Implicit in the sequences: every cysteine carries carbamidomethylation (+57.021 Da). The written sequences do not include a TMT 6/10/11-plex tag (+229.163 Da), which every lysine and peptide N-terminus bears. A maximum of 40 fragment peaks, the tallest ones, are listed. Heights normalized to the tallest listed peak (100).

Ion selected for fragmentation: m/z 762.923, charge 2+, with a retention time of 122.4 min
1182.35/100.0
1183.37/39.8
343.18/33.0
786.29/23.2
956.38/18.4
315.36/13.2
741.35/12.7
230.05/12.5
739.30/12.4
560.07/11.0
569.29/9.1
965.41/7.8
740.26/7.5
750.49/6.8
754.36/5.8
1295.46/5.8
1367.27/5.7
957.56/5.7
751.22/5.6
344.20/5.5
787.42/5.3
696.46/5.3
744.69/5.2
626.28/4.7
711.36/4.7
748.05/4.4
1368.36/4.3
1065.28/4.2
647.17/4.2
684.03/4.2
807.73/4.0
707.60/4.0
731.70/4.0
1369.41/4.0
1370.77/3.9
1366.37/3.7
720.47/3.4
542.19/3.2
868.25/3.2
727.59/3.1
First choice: LPEGIPEQWAR
Confidence: confident
Modifications: only the fixed ones
Matched intensity: 67%
Bonds covered: 5 of 10
Neutral mass: 1523.831 Da
What each peak is: 343.18: b_1 | 542.19: y_4-H2O | 560.07: y_4 | 569.29: b_3 | 626.28: b_4 | 711.36: a_5 | 739.30: b_5 | 740.26: b_5 isotope | 786.29: y_6 | 787.42: y_6 isotope | 956.38: y_8 | 957.56: y_8 isotope | 965.41: b_7 | 1182.35: y_10 | 1183.37: y_10 isotope

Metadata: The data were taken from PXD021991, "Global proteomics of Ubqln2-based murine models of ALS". Organisms in this study: Homo sapiens and Mus musculus. Digest: trypsin. Fragmentation was done with CID. Fragment masses are of low resolution, good to about 0.5 m/z.